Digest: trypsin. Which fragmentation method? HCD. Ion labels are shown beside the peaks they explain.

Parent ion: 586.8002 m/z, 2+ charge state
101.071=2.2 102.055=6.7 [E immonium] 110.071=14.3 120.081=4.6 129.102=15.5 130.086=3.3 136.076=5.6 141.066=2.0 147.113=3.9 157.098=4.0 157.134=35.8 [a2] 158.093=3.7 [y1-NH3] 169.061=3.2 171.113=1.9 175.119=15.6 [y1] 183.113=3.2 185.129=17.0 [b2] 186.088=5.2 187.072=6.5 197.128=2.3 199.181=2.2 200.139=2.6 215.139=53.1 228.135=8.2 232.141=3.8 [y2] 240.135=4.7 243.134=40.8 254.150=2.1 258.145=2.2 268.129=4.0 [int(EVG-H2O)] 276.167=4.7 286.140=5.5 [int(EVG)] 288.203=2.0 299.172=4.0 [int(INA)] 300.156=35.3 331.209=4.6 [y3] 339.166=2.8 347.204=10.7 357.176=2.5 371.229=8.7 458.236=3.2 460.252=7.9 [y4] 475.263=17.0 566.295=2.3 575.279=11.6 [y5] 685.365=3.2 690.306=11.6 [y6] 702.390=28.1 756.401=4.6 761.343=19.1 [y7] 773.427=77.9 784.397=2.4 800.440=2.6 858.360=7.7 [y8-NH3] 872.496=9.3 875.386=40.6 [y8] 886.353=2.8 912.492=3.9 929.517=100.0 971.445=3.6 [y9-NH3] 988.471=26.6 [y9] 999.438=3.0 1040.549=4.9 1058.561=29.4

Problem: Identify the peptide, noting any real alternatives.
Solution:
1. AIINADDEVGR (confidence 99%)

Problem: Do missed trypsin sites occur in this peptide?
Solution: The peptide contains none.

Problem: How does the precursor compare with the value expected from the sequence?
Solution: +2.2 ppm, based on a calculated m/z of 586.7989.

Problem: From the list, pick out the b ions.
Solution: b2.

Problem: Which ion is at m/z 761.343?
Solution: mz=761.343; ion=y7; description=the last 7 residues (ADDEVGR), charge 1+